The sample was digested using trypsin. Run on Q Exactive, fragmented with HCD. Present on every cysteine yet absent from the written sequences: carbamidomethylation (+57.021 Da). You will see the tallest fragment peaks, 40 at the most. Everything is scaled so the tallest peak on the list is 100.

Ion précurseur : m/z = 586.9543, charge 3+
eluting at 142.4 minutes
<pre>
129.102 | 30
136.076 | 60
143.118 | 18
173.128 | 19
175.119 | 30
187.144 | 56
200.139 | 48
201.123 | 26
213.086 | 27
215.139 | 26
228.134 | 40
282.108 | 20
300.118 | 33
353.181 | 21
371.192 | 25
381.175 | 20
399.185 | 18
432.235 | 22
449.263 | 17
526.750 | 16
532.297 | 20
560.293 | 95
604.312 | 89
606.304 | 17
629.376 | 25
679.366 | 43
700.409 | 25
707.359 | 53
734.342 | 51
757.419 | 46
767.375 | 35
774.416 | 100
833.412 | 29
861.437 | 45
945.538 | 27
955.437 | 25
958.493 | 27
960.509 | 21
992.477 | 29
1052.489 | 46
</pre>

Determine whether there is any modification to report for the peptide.
No, there is none to report.

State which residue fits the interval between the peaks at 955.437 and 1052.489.
The gap is 97.052, which matches proline (P), residue mass 97.053.

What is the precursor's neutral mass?
Neutral mass: 1757.841 Da; formula: (m/z − 1.00728) × 3.

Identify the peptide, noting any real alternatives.
1. RFQQFPGMYPTMAGK: very strong

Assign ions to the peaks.
b4 at 560.293 | y6 at 604.312 | Y immonium at 136.076 | b5 at 707.359 | y10 at 1052.489 | b7 at 861.437 | a5 at 679.366 | y7 at 767.375 | y1-H2O at 129.102 | b8 at 992.477 | y9 at 955.437 | b3 at 432.235 | a4 at 532.297 | y10^2 at 526.750

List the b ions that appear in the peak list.
b3, b4, b5, b7 and b8.